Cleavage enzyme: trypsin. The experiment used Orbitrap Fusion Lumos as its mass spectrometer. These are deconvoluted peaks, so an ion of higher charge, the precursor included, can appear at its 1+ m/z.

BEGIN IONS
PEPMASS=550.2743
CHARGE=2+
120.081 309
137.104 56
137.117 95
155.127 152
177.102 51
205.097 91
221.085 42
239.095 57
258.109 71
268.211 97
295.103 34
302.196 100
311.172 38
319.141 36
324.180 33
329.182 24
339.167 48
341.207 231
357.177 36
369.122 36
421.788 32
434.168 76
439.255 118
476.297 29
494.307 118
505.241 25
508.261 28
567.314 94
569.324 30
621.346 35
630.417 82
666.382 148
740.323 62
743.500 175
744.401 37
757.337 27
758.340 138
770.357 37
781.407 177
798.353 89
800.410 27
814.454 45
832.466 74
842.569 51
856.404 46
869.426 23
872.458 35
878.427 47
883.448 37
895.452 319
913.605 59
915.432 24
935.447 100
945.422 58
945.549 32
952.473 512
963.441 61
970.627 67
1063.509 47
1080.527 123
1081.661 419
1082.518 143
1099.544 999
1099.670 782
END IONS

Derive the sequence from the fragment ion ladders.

The precursor sits at m/z 550.2743 with charge 2+, so the neutral mass is 1098.534 Da.

y ions read from the C-terminal end; the starting point is water plus a proton (19.018):
y1 155.127: +136.109 = K(+8.01)
y2 302.196: +147.069 = F
y3 439.255: +137.059 = H
y4 567.314: +128.059 = Q
y5 666.382: +99.068 = V
y6 781.407: +115.025 = D
y7 895.452: +114.045 = N
y8 952.473: +57.021 = G
Remaining mass between the last y ion and MH+: 147.07 = F

Take a proton (1.007) as the start and read the b series from the N-terminus:
b2 205.097: +204.090 = possibly F + G
b3 319.141: +114.044 = N
b4 434.168: +115.027 = D
b? 798.353: +364.185 = a gap of unknown composition
b? 945.422: +147.069 = F
How far from the last b ion to MH+ minus water? 136.11 = K(+8.01)

The peptide assignment is FGNDVQHFK[Label:13C(6)15N(2)], for which the calculated mass is 1098.534 Da.

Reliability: secure
Identified fragments: {"y1": 155.127, "y2": 302.196, "y3": 439.255, "y4": 567.314, "y5": 666.382, "y6": 781.407, "y7": 895.452, "y8": 952.473, "b2": 205.097, "b3": 319.141, "b4": 434.168, "b7": 798.353, "b8": 945.422, "y1-H2O": 137.117, "y7-NH3": 878.427, "y8-NH3": 935.447, "a2": 177.102, "a7": 770.357, "precursor": 1099.544, "immonium F": 120.081}